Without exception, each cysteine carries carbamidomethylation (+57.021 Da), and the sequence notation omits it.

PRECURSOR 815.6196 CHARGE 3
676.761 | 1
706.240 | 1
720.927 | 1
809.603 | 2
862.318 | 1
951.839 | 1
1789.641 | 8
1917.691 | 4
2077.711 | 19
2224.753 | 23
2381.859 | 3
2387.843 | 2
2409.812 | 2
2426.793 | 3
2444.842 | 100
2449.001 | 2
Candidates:
1. GYM[Oxidation]CQCDYDCLTHEECCK (0.90)
Molecular formula: C95H141N27O37S6
Calculated monoisotopic mass: 2443.8306 Da
Bond coverage: 6 of 17
Explained peaks: 809.603 is precursor-H2O^3; 862.318 is y6; 1789.641 is y13; 1917.691 is y14; 2077.711 is y15; 2224.753 is y16; 2387.843 is y17; 2444.842 is precursor

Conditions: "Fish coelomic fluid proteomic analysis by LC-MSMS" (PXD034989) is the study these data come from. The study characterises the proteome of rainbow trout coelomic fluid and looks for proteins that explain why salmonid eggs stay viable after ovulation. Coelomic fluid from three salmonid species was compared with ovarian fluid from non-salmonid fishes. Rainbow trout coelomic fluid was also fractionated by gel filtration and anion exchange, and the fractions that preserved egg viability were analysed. Recorded for this sample: organism: Oncorhynchus mykiss. The digestion used trypsin. Instrument | timsTOF Pro.